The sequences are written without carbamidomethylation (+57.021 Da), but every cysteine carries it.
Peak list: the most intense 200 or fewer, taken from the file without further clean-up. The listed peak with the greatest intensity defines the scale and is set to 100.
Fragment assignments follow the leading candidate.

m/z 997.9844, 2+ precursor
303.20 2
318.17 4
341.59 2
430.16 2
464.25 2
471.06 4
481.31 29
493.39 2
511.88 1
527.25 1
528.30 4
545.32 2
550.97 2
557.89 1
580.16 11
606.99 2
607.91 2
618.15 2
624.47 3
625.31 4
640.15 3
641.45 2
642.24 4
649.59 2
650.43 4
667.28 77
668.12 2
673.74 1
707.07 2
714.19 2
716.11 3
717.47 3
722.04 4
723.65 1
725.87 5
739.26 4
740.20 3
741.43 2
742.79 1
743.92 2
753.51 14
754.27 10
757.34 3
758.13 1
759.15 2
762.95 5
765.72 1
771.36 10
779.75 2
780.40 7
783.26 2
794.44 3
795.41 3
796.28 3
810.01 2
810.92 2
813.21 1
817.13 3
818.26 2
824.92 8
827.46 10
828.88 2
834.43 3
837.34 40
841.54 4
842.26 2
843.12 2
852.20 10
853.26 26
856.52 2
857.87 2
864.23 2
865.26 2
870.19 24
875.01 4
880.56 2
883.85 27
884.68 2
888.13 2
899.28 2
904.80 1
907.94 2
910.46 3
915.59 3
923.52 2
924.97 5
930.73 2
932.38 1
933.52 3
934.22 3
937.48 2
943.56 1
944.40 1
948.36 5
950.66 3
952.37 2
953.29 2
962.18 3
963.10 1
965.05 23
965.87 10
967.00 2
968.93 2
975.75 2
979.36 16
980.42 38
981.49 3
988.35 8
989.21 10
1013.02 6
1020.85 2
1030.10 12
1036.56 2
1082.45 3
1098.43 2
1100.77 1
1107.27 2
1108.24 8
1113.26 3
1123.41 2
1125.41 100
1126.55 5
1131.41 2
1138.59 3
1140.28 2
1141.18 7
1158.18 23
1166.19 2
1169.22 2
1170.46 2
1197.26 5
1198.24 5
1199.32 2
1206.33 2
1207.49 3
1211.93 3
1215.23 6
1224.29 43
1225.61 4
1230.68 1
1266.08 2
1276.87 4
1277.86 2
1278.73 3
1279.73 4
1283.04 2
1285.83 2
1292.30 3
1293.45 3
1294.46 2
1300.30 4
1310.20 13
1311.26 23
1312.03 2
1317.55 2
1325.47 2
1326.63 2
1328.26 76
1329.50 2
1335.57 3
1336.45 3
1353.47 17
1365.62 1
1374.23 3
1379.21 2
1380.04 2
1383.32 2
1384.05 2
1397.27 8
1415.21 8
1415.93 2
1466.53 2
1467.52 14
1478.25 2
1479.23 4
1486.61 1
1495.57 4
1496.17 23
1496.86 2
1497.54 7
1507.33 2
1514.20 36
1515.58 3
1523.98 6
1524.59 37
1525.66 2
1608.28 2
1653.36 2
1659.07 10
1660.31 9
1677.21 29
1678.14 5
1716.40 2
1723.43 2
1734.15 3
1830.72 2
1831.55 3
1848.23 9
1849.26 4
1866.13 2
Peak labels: 318.17 (y3 +GNK), 481.31 (y4 +Y), 580.16 (y5 +V), 667.28 (y6 +S), 780.40 (y7 +I), 837.34 (y8 +G), 965.05 (y9 +Q), 1125.41 (y10 +C), 1224.29 (y11 +V), 1353.47 (y12 +E), 1467.52 (y13 +N), 1524.59 (y14 +G), 827.46 (y15(2+) +E), 883.85 (y16(2+) +L), 471.06 (b4), 528.30 (b5 +G), 642.24 (b6 +N), 771.36 (b7 +E), 870.19 (b8 +V), 1030.10 (b9 +C), 1158.18 (b10 +Q), 1215.23 (b11 +G), 1328.26 (b12 +I), 948.36 (y9-17), 1207.49 (y11-17), 1335.57 (y12-18), 1336.45 (y12-17), 852.20 (b8-18), 853.26 (b8-17), 1311.26 (b12-17), 1497.54 (b14-17), 668.12 (y6+i), 965.87 (y9+i), 1126.55 (y10+i), 1525.66 (y14+i)
Best match: LDLEGNEVCQGISVYGNK, probability 0.99
Modified residues: only the fixed ones | Theoretical neutral mass: 1993.9415 Da | Share of listed intensity explained: 53% | Backbone bonds with an ion: 14 of 17 | Neutral mass: 1993.954 Da

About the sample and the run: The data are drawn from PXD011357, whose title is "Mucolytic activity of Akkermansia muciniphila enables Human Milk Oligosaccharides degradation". Sample: Akkermansia muciniphila ATCC BAA-835. Protease: trypsin. Fragmentation by CID; spectra measured on LTQ Orbitrap. Low-resolution MS/MS; allow 0.5 m/z on fragment masses.